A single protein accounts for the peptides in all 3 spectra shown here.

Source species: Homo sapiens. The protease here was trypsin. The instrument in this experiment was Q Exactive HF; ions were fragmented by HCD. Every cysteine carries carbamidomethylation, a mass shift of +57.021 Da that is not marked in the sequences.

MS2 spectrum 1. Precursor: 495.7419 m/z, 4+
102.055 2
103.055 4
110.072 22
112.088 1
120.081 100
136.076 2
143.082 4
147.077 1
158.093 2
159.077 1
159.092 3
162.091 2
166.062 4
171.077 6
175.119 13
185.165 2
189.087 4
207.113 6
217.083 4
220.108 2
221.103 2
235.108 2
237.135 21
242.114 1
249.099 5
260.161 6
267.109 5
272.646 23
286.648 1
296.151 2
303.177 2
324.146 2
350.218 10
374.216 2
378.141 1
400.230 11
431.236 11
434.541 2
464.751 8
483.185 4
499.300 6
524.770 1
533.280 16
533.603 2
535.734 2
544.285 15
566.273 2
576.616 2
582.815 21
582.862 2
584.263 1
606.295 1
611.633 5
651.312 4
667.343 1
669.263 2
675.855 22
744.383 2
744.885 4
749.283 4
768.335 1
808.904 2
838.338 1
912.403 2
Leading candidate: FSEEHWVHESGRPVQR
Probability: 0.99
Ion assignments:
102.055 2 imm. E
103.055 4 unknown
110.072 22 imm. H
112.088 1 imm. R-NH3
120.081 100 imm. F
136.076 2 unknown
143.082 4 unknown
147.077 1 unknown
158.093 2 y1-NH3
159.077 1 unknown
159.092 3 imm. W
162.091 2 unknown
166.062 4 unknown
171.077 6 unknown
175.119 13 y1
185.165 2 unknown
189.087 4 internal SE-CO
207.113 6 a2
217.083 4 internal SE
220.108 2 unknown
221.103 2 unknown
235.108 2 b2
237.135 21 internal VH
242.114 1 unknown
249.099 5 internal EH-H2O
260.161 6 unknown
267.109 5 internal EH
272.646 23 unknown
286.648 1 unknown
296.151 2 internal HW-CO
303.177 2 y2
324.146 2 internal HW
350.218 10 unknown
374.216 2 unknown
378.141 1 unknown
400.230 11 y7++
431.236 11 unknown
434.541 2 unknown
464.751 8 y8++
483.185 4 internal SEEH
499.300 6 y4
524.770 1 y9-NH3++
533.280 16 y9++
533.603 2 unknown
535.734 2 unknown
544.285 15 unknown
566.273 2 unknown
576.616 2 unknown
582.815 21 y10++
582.862 2 unknown
584.263 1 unknown
606.295 1 unknown
611.633 5 y15+++
651.312 4 unknown
667.343 1 y11-NH3++
669.263 2 unknown
675.855 22 y11++
744.383 2 y12++
744.885 4 unknown
749.283 4 unknown
768.335 1 unknown
808.904 2 y13++
838.338 1 unknown
912.403 2 unknown

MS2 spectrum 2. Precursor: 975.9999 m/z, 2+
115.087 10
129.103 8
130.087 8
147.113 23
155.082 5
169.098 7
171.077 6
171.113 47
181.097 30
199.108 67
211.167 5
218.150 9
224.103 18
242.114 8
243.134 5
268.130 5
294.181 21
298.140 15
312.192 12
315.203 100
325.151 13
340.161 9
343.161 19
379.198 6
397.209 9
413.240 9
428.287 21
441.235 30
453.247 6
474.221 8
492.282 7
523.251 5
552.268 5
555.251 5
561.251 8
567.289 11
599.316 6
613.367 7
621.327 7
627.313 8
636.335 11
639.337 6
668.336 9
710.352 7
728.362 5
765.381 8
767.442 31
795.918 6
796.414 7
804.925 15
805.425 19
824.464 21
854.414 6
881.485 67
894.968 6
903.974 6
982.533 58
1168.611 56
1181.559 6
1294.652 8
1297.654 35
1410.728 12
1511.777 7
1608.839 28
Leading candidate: GSPTPTLEWTGGPGGQLPAK
Probability: 0.99
Ion assignments:
115.087 10 unknown
129.103 8 y1-H2O
130.087 8 y1-NH3
147.113 23 y1
155.082 5 internal GP
169.098 7 internal PA
171.077 6 unknown
171.113 47 internal PT-CO
181.097 30 internal PT-H2O
199.108 67 internal PT
211.167 5 unknown
218.150 9 y2
224.103 18 b3-H2O
242.114 8 b3
243.134 5 internal LE
268.130 5 unknown
294.181 21 internal PTL-H2O
298.140 15 unknown
312.192 12 internal PTL
315.203 100 y3
325.151 13 b4-H2O
340.161 9 internal PGGQ
343.161 19 b4
379.198 6 unknown
397.209 9 internal PTPT
413.240 9 internal TPTL
428.287 21 y4
441.235 30 internal PTLE
453.247 6 internal PGGQL
474.221 8 unknown
492.282 7 unknown
523.251 5 b6-H2O
552.268 5 unknown
555.251 5 unknown
561.251 8 unknown
567.289 11 unknown
599.316 6 unknown
613.367 7 y6
621.327 7 unknown
627.313 8 internal PTLEW
636.335 11 b7-H2O
639.337 6 internal PTPTLE
668.336 9 unknown
710.352 7 unknown
728.362 5 internal PTLEWT
765.381 8 b8-H2O
767.442 31 y8
795.918 6 y16-H2O++
796.414 7 y16-NH3++
804.925 15 y16++
805.425 19 y16++ 13C
824.464 21 y9
854.414 6 unknown
881.485 67 y10
894.968 6 y18-H2O++
903.974 6 y18++
982.533 58 y11
1168.611 56 y12
1181.559 6 unknown
1294.652 8 unknown
1297.654 35 y13
1410.728 12 y14
1511.777 7 y15
1608.839 28 y16

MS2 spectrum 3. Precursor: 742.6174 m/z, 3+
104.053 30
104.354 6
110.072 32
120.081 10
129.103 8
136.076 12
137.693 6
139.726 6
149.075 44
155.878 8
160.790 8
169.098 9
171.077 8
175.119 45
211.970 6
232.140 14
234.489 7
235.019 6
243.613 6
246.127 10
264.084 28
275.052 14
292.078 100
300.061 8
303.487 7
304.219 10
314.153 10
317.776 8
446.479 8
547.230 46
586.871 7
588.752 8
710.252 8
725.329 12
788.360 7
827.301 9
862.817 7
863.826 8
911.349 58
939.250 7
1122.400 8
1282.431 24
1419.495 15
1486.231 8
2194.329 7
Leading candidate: MCIPASFHCDEESDCPDR
Probability: 0.99
Ion assignments:
104.053 30 imm. M
104.354 6 unknown
110.072 32 imm. H
120.081 10 imm. F
129.103 8 unknown
136.076 12 unknown
137.693 6 unknown
139.726 6 unknown
149.075 44 unknown
155.878 8 unknown
160.790 8 unknown
169.098 9 internal PA
171.077 8 unknown
175.119 45 y1
211.970 6 unknown
232.140 14 unknown
234.489 7 unknown
235.019 6 unknown
243.613 6 unknown
246.127 10 unknown
264.084 28 a2
275.052 14 unknown
292.078 100 b2
300.061 8 unknown
303.487 7 unknown
304.219 10 unknown
314.153 10 unknown
317.776 8 unknown
446.479 8 unknown
547.230 46 y4
586.871 7 unknown
588.752 8 unknown
710.252 8 y11++
725.329 12 unknown
788.360 7 unknown
827.301 9 y13++
862.817 7 y14++
863.826 8 unknown
911.349 58 y15++
939.250 7 unknown
1122.400 8 y9
1282.431 24 y10
1419.495 15 y11
1486.231 8 unknown
2194.329 7 unknown

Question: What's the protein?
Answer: Basement membrane-specific heparan sulfate proteoglycan core protein (HSPG2, P98160).